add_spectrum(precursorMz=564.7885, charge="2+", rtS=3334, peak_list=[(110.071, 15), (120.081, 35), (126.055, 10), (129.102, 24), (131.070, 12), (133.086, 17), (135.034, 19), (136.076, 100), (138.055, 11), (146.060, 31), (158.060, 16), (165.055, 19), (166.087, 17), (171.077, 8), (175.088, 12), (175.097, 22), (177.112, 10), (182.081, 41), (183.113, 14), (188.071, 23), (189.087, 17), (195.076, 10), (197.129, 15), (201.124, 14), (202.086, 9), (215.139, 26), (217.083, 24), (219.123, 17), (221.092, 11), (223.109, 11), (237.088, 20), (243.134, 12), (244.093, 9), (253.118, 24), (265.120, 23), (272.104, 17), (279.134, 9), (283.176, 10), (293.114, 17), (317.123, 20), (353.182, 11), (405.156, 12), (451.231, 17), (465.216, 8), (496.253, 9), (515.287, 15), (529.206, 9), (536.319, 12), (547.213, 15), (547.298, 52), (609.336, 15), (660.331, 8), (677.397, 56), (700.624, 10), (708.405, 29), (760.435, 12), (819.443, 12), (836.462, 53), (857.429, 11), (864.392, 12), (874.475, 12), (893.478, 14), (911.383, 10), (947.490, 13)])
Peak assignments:
136.076,immonium Y
182.081,y1
253.118,y2
265.120,a2
293.114,b2
496.253,y4
609.336,y5
708.405,y6
819.443,y7-NH3
836.462,y7
947.490,b8
Possible identities:
- YEQVLRSAY 99%
Mods: none; Theoretical neutral mass: 1127.5611 Da; Explained intensity: 28%; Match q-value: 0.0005; Protein: Beta-1,4-galactosyltransferase 5 (B4GALT5, O43286); Location: 65-73; Precursor neutral mass: 1127.562 Da; Order taken from the database: Y1-E2, R6-S7

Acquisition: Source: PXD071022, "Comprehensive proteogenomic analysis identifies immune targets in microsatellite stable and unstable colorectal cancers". Sampled organism(s): Homo sapiens. The peptides were analyzed without enzymatic digestion. Instrument = Orbitrap Ascend.